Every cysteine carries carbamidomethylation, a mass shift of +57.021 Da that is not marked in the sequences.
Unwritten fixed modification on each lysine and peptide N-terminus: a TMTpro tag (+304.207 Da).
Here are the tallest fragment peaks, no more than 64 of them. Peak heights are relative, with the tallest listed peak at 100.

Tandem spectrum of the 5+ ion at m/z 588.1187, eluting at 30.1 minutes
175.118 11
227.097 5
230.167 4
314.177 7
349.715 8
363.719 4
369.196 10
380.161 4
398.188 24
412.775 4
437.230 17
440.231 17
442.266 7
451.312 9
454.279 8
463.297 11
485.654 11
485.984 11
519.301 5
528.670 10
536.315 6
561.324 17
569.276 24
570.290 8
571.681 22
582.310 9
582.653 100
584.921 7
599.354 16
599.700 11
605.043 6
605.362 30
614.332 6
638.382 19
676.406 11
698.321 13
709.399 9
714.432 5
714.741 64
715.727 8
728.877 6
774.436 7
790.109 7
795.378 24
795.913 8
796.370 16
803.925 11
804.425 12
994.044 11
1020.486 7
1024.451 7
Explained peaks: y(1) +R (175.118); y(3) +GH (369.196); y(4) +A (440.231); y(5) +E (569.276); y(6) +E (698.321); y(7) +P (795.378); y(7)++ (398.188); y(9) +ND (1024.451); b(2)++ +KS (412.775); b(3)++ +T (463.297); b(5)+++ +PK (485.654); b(6)+++ +E (528.670); b(7)+++ +E (571.681); b(8)+++ +T (605.362); b(9)+++ +V (638.382); b(10)+++ +N (676.406); b(11)+++ +D (714.741); b(13)+++ +PE (790.109); b(5)+++ 13C (485.984)
Candidate sequences: {"KSTPKEETVNDPEEAGHR": "99%"}
Chemical formula: C107[13C]21H209N29[15N]6O42 | Calculated mass: 2935.5821 Da | Cleavages seen: 14 of 17 | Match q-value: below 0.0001 | Source protein: Nucleolar protein 56 (NOP56, O00567) | Location: 536-553 | Organism: Homo sapiens

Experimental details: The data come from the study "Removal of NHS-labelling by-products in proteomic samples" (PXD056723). Species in the dataset: Homo sapiens and Bos taurus. Conditions of this sample: strain: Expi293; material: cell line tryptic peptides; treatment: Tris quench. Proteins were subjected to digestion with trypsin. Measured on Orbitrap Ascend (HCD).